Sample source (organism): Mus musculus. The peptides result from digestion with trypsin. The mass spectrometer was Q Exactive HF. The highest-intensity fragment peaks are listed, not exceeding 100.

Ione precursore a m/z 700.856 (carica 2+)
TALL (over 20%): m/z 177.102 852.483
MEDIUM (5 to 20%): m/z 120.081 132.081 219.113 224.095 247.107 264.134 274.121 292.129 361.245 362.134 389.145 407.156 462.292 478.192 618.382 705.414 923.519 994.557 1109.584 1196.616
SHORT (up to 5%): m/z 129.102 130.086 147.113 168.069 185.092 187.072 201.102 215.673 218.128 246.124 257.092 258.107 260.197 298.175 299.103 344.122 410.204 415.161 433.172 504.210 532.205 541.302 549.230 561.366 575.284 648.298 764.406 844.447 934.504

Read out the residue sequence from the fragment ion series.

A precursor at m/z 700.856 with charge 2+ means a neutral mass of 1399.697 Da.

y series, read from the C-terminus, starting from water plus a proton (19.018):
y1 147.113: +128.095 = K
y2 260.197: +113.084 = L/I
y3 361.245: +101.048 = T
y4 462.292: +101.047 = T
y5 561.366: +99.074 = V
y6 618.382: +57.016 = G
y7 705.414: +87.032 = S
y8 852.483: +147.069 = F
y9 923.519: +71.036 = A
y10 994.557: +71.038 = A
y11 1109.584: +115.027 = D
y12 1196.616: +87.032 = S
Step from the last y ion to MH+: 204.09 = F with the terminal +57.02

b-ion ladder, read starting at the N-terminus, from a single proton (1.007):
b2 292.129: +291.122 = a gap, perhaps Q + Y
b3 407.156: +115.027 = D
b4 478.192: +71.036 = A
b5 549.230: +71.038 = A

This spectrum was matched to (cam)-FSDAAFSGVTTLK, which has a computed mass of 1399.698 Da. Note that the steps do not separate L from I.

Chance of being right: 85%
Annotated peaks: Imm-F (120.081), y1-H2O (129.102), y1-NH3 (130.086), y1 (147.113), a1 (177.102), int. DA (187.072), int. AF (219.113), int. DAA (258.107), y2 (260.197), a2 (264.134), b2-H2O (274.121), b2 (292.129), y3 (361.245), b3-H2O (389.145), b3 (407.156), y4 (462.292), b4 (478.192), b5 (549.230), y5 (561.366), y6 (618.382), y7 (705.414), y8 (852.483), y9 (923.519), y10 (994.557), y11 (1109.584), y12 (1196.616)